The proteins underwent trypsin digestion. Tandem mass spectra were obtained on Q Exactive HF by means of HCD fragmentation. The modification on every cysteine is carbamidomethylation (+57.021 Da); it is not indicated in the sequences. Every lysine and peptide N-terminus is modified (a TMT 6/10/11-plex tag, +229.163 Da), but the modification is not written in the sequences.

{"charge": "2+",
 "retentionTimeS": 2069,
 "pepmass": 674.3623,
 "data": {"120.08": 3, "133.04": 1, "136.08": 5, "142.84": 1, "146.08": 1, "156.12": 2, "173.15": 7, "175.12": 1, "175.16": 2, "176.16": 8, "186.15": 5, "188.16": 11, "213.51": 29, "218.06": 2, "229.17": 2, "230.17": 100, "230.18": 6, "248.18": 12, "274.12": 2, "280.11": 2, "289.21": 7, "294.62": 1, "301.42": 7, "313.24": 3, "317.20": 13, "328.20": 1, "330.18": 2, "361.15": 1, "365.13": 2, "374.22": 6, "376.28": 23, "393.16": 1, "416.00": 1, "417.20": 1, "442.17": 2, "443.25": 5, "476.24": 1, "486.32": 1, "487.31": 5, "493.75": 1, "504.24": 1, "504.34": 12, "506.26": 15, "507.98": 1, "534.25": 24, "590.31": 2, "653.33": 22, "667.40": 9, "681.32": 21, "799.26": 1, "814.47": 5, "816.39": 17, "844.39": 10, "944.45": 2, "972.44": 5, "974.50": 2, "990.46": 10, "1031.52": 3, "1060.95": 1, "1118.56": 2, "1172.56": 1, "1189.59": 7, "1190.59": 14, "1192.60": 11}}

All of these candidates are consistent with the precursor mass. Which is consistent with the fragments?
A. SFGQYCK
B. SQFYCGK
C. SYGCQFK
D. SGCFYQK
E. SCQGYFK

D, i.e. SGCFYQK.

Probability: 0.99
Interpreted peaks:
| m/z | ion |
|---|---|
| 376.28 | y1 |
| 504.34 | y2 |
| 667.40 | y3 |
| 814.47 | y4 |
| 974.50 | y5 |
| 1031.52 | y6 |
| 317.20 | b1 |
| 374.22 | b2 |
| 534.25 | b3 |
| 681.32 | b4 |
| 844.39 | b5 |
| 972.44 | b6 |
| 486.32 | y2-18 |
| 487.31 | y2-17 |
| 289.21 | a1 |
| 506.26 | a3 |
| 653.33 | a4 |
| 816.39 | a5 |
| 944.45 | a6 |
| 365.13 | internal-GCF |
| 120.08 | immonium F |
| 133.04 | immonium C(cam) |
| 136.08 | immonium Y |
| 230.17 | intact tag |